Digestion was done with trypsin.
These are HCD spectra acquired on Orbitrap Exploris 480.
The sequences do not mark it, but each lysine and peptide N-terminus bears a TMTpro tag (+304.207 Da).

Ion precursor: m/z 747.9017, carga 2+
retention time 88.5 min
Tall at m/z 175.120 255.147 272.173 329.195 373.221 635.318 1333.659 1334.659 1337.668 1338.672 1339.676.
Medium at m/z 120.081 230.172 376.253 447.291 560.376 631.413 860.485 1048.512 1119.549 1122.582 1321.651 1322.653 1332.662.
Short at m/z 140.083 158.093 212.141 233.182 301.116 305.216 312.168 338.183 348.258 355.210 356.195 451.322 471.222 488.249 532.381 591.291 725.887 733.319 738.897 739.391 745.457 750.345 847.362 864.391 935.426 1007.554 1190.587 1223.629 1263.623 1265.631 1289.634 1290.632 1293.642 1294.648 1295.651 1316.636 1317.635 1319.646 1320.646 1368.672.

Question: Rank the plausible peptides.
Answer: AALANDFDTPR [99%]

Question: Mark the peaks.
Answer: y1+ = 175.120 | y2+ = 272.173 | y3+ = 373.221 | y4+ = 488.249 | y5+ = 635.318 | y6+ = 750.345 | y7+ = 864.391 | y8+ = 935.426 | y9+ = 1048.512 | y10+ = 1119.549 | b1+ = 376.253 | b2+ = 447.291 | b3+ = 560.376 | b4+ = 631.413 | b5+ = 745.457 | b6+ = 860.485 | b7+ = 1007.554 | b8+ = 1122.582 | b9+ = 1223.629 | y1-NH3+ = 158.093 | y2-NH3+ = 255.147 | y3-H2O+ = 355.210 | y3-NH3+ = 356.195 | y4-NH3+ = 471.222 | y6-NH3+ = 733.319 | y7-NH3+ = 847.362 | a1+ = 348.258 | a3+ = 532.381 | precursor-H2O++ = 738.897 | precursor-NH3++ = 739.391 | internal AND = 301.116 | Imm-F = 120.081 | cleaved tag = 305.216

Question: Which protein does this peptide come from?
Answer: Probable cysteine--tRNA ligase, mitochondrial (Cars2, Q8BYM8), residues 393 to 403.

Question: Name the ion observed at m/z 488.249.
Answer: The peak at m/z 488.249 belongs to y4+, i.e. the last 4 residues (DTPR), charge 1+.